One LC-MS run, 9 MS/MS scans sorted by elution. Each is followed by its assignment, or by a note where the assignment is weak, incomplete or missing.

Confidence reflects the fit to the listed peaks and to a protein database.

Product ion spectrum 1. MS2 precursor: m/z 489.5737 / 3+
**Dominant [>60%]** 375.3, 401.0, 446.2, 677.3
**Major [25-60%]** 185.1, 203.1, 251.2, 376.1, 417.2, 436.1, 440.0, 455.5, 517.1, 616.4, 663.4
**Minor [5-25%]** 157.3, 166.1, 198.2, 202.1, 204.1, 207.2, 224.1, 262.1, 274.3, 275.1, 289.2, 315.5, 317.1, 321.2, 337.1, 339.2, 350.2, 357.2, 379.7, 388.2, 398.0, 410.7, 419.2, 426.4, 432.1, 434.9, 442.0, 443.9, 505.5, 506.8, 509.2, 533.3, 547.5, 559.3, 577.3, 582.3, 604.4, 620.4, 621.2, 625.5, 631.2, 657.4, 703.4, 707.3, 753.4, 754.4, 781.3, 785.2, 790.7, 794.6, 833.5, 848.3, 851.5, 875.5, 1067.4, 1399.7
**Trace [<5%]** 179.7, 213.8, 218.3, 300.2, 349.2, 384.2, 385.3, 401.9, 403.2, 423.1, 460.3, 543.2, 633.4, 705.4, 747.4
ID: IHHEVSSGSSAGE(me)R
Conf.: 85%
Next best: -
Mods: methylation on E13
Molecular formula: C59H95N21O23
Precursor mass error: +5.7 ppm
Share of listed intensity explained: 35%
Backbone bonds with an ion: 10 of 13
Assignments: 446.2 -> y4 | 677.3 -> y7 or y13^2 | 375.3 -> y3 | 417.2 -> y9-H2O^2 | 616.4 -> b5 | 251.2 -> b2 | 517.1 -> b4 | 533.3 -> y5 | 851.5 -> y9 | 388.2 -> b3 | 703.4 -> b6 | 620.4 -> y6 | 426.4 -> y9^2 | 339.2 -> y7^2 | 357.2 -> y3-H2O | 747.4 -> y8-NH3 | 300.2 -> y2-H2O

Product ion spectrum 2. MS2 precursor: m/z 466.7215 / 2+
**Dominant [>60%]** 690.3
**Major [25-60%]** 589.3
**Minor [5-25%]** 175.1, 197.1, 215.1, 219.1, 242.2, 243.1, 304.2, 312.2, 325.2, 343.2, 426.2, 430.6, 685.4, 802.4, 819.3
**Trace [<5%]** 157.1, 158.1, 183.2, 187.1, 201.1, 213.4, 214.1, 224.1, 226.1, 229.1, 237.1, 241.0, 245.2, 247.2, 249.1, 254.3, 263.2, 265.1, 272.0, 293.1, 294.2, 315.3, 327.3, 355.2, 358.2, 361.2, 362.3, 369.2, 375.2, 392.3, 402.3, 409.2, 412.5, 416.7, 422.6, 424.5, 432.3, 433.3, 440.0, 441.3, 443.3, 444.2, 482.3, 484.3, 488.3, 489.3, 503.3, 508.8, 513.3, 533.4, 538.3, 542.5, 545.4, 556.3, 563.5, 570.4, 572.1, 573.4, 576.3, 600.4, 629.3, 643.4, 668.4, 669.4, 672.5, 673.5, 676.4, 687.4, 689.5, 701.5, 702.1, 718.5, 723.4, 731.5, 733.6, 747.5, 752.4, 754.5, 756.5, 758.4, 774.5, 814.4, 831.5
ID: IENE(me)EER
Conf.: 75%
Next best: IENEE(me)ER (confidence 15%)
Same sequence; the site is what is uncertain.
Protein match: IgE-dependent histamine-releasing factor, putative (CGC20_12155, A0A3S7WYJ2)
Assignments under the best match: 690.3 -> y5 | 215.1 -> a2 | 243.1 -> b2 | 175.1 -> y1 | 304.2 -> y2 | 819.3 -> y6 | 576.3 -> y4 | 433.3 -> y3 | 482.3 -> b4-H2O | 758.4 -> b6 | 629.3 -> b5

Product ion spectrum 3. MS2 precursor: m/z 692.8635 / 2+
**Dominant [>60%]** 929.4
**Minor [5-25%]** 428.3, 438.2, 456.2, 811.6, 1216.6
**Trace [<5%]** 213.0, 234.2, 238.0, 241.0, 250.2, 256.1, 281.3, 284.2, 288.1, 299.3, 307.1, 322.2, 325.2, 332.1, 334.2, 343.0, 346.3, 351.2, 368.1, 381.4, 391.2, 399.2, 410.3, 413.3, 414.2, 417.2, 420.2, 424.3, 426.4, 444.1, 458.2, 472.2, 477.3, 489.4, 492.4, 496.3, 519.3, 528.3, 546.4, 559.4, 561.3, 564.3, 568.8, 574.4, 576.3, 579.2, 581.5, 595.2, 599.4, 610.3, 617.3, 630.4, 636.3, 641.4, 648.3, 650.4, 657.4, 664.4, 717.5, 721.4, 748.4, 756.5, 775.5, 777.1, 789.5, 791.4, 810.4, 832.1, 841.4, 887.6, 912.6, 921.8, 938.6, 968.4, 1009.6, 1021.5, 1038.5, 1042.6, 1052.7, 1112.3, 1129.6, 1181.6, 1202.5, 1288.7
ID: PASSLPDSAAAAGAAK
Conf.: 99%
Next best: -
Mods: none
Molecular formula: C58H97N17O22
Precursor mass error: +9.4 ppm
Share of listed intensity explained: 53%
Backbone bonds with an ion: 8 of 15
Assignments: 929.4 -> y11 | 438.2 -> b5-H2O | 428.3 -> a5 | 1216.6 -> y14 | 456.2 -> b5 | 717.5 -> y9 | 1129.6 -> y13 | 417.2 -> y5 | 559.4 -> y7 | 325.2 -> b4-H2O | 256.1 -> b3 | 238.0 -> b3-H2O | 1042.6 -> y12 | 630.4 -> y8

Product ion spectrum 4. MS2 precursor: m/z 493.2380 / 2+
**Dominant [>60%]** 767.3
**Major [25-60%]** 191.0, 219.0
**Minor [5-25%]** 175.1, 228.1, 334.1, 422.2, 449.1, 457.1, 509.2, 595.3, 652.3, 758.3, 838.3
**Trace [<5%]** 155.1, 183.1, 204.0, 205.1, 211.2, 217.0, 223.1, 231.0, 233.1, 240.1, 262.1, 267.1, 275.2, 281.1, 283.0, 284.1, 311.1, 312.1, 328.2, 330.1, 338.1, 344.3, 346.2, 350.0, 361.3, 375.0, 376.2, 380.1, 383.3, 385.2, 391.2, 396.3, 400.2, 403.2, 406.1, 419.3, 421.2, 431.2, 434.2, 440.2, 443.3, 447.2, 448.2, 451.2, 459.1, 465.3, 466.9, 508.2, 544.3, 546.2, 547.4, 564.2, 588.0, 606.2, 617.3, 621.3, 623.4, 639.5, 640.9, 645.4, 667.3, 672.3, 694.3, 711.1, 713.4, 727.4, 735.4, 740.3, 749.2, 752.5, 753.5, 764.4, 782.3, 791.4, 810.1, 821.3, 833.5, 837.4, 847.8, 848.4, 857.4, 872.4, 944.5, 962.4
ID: FADE(me)SFAGK
Conf.: 90%
Next best: -
Mods: methylation on E4
Molecular formula: C45H64N10O15
Precursor mass error: +6.3 ppm
Share of listed intensity explained: 61%
Backbone bonds with an ion: 7 of 8
Assignments: 767.3 -> y7 | 191.0 -> a2 | 219.0 -> b2 | 509.2 -> y5 | 652.3 -> y6 | 838.3 -> y8 | 422.2 -> y4 | 334.1 -> b3 | 449.1 -> a4 | 749.2 -> y7-H2O | 275.2 -> y3 | 204.0 -> y2 | 459.1 -> b4-H2O | 782.3 -> b7 | 564.2 -> b5

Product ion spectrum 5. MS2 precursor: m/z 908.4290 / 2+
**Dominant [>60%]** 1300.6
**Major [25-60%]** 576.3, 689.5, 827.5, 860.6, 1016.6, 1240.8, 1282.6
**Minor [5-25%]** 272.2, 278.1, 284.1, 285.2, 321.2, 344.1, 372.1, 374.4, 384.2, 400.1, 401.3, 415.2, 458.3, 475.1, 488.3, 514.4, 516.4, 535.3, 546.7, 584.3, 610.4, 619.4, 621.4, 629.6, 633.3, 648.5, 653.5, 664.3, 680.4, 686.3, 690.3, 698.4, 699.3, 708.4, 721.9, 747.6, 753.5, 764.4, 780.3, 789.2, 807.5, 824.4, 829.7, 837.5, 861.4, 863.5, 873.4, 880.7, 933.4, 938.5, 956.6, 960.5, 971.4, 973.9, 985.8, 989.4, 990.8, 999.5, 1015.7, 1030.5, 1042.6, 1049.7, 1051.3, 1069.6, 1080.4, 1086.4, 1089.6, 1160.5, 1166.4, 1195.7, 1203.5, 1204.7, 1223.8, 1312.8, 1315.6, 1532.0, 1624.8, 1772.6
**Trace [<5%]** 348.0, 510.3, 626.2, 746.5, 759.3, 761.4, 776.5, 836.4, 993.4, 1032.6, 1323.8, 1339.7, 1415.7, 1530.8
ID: ATLDDPDVQ(deam)NGITQGDR
Conf.: 50%
Next best: ATLDDPDVQN(deam)GITQGDR (confidence 40%)
Same sequence; the site is what is uncertain.
Protein match: Heat shock 70 kDa protein (CGC20_5105, A0A3S7WZX1)
Assignments under the best match: 1300.6 -> y12 | 576.3 -> y5 | 827.5 -> b8 | 1240.8 -> b12 | 689.5 -> y6 | 860.6 -> y8 | 1203.5 -> y11 | 989.4 -> y9 | 1624.8 -> b16-NH3 | 708.4 -> y13^2 | 971.4 -> y9-H2O | 458.3 -> y4-NH3 | 475.1 -> y4 | 272.2 -> y2-H2O | 1204.7 -> y11 isotope | 516.4 -> b5 | 488.3 -> a5 | 956.6 -> b9 | 690.3 -> y6 isotope | 384.2 -> b4-NH3 | 938.5 -> b9-H2O | 1530.8 -> y14 | 1415.7 -> y13 | 1323.8 -> b13-H2O | 746.5 -> y7

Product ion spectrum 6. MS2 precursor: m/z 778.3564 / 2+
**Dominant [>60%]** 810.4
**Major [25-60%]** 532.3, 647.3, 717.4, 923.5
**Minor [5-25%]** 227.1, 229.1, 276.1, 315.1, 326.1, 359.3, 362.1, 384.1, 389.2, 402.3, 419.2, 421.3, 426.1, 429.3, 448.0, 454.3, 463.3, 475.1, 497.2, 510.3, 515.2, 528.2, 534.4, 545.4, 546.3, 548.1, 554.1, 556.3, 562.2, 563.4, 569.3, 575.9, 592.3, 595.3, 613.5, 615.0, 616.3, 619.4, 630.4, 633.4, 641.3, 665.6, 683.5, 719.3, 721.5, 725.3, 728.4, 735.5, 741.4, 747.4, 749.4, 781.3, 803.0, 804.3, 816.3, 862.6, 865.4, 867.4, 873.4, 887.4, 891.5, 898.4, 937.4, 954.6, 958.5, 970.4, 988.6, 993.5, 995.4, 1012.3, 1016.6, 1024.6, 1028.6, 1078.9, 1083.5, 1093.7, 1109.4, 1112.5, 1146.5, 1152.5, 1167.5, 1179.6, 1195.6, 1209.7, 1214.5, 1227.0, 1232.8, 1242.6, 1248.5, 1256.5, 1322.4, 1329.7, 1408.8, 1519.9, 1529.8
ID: SPDFDAIYDQQQ(deam)K
Conf.: 60%
Next best: SPDFDAIYDQQ(deam)QK (confidence 30%); SPDFDAIYDQ(deam)QQK (confidence 5%)
Same sequence; the site is what is uncertain.
Protein match: Alba family protein (CGC20_17395, A0A3Q8I9F4)
Assignments under the best match: 810.4 -> y6 | 923.5 -> y7 | 532.3 -> y4 | 647.3 -> y5 | 1109.4 -> y9 | 1024.6 -> b9 | 562.2 -> b5 | 534.4 -> a5 | 633.4 -> b6 | 515.2 -> y4-NH3 | 429.3 -> b4-H2O | 728.4 -> b7-H2O | 1256.5 -> y10 | 630.4 -> y5-NH3 | 891.5 -> b8-H2O | 419.2 -> a4 | 276.1 -> y2 | 1152.5 -> b10

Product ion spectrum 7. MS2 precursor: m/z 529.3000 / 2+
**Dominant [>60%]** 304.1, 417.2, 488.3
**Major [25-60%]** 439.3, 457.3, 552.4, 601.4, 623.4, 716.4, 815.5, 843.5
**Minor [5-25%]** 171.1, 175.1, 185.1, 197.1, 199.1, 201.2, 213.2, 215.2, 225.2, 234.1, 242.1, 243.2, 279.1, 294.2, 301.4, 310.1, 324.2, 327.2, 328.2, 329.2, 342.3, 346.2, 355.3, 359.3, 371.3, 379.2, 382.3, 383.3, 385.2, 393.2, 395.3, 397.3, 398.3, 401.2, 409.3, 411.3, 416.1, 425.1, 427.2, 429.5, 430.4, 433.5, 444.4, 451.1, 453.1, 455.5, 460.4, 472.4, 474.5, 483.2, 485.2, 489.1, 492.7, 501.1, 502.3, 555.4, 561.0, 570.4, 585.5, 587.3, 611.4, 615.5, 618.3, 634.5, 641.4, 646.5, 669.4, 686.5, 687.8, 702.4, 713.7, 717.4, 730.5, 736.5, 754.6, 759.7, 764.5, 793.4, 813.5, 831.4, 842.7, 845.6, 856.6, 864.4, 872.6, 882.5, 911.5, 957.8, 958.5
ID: no reliable match

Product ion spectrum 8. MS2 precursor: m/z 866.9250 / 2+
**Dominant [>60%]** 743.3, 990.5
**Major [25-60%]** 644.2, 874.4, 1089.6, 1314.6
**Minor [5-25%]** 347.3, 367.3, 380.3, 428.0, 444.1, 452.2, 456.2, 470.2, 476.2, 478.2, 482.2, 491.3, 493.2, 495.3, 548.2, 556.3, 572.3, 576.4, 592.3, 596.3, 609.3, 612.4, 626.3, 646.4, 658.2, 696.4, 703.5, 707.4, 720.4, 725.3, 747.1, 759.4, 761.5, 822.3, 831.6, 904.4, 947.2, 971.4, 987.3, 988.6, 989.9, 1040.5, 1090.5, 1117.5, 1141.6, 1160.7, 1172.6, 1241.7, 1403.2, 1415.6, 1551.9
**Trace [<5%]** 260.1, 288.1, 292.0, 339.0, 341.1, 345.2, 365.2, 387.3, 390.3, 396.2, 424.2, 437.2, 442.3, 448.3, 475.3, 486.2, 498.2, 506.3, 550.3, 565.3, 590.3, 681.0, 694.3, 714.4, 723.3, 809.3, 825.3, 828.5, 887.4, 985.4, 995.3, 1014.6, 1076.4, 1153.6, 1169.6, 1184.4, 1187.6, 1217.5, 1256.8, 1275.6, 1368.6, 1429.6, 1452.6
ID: SSEDPGAVMPGIVQMSK
Conf.: 99%
Next best: -
Mods: none
Molecular formula: C72H121N19O26S2
Precursor mass error: +10.5 ppm
Share of listed intensity explained: 49%
Backbone bonds with an ion: 10 of 16
Protein match: protein disulfide-isomerase (CGC20_4875, A0A3S7WZP2)
Assignments: 990.5 -> y9 | 743.3 -> b8 | 1089.6 -> y10 | 874.4 -> b9 | 1314.6 -> y13 | 644.2 -> b7 | 493.2 -> y4 | 592.3 -> y5 | 658.2 -> y13^2 | 1141.6 -> b12 | 626.3 -> b7-H2O | 1090.5 -> y10 isotope | 971.4 -> b10 | 725.3 -> b8-H2O | 347.3 -> y3-H2O | 609.3 -> y12^2 | 476.2 -> y4-NH3 | 1160.7 -> y11 | 475.3 -> y4-H2O | 365.2 -> y3 | 1368.6 -> b14 | 498.2 -> b5-H2O

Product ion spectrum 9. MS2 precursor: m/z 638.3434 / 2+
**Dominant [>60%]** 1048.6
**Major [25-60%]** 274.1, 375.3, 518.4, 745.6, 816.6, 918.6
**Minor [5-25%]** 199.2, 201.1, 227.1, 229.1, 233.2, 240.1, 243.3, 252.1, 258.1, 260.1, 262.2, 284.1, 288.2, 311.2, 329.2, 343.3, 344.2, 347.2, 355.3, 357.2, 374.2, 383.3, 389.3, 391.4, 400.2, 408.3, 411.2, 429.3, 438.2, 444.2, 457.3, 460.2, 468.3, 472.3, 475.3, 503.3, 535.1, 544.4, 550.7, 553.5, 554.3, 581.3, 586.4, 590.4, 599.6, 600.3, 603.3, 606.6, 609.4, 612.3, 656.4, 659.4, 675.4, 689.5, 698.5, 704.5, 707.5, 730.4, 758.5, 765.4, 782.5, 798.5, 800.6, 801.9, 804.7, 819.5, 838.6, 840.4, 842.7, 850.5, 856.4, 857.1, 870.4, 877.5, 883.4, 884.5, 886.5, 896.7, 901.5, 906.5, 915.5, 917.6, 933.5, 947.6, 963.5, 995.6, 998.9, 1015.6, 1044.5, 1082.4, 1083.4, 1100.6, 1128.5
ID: GLSAMAQVE(me)SLR
Conf.: 90%
Next best: -
Mods: methylation on E9
Molecular formula: C53H94N16O18S
Precursor mass error: +5.5 ppm
Share of listed intensity explained: 22%
Backbone bonds with an ion: 9 of 11
Assignments: 518.4 -> y4 | 745.6 -> y6 | 816.6 -> y7 | 375.3 -> y3 | 947.6 -> y8 | 460.2 -> b5 | 884.5 -> b9-NH3 | 901.5 -> b9 | 288.2 -> y2 | 258.1 -> b3 | 553.5 -> y10^2 | 311.2 -> b4-H2O | 329.2 -> b4 | 544.4 -> y10-H2O^2 | 758.5 -> b8 | 659.4 -> b7 | 730.4 -> a8

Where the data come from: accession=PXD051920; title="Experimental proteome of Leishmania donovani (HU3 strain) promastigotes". The biological source of the sample is Leishmania donovani. Deep proteome profiling of Leishmania donovani HU3 promastigotes used for proteogenomic re-annotation of the genome, including new protein-coding genes, N-terminal extensions and post-translational modifications. A single cultured sample was digested by different procedures (S-Trap or in-gel, trypsin or chymotrypsin) and analysed by LC-MS/MS; there are no experimental groups. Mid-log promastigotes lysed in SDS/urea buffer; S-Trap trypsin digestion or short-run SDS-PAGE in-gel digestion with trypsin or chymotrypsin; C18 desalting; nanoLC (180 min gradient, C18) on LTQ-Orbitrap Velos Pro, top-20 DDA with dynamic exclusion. Experimental condition: strain: HU3; material: promastigote cells; time: mid-logarithmic growth phase; medium: RPMI with 10% fetal bovine serum and hemin. Digestion: trypsin. Instrument | LTQ Orbitrap Velos. Fragment tolerance: 0.5 m/z.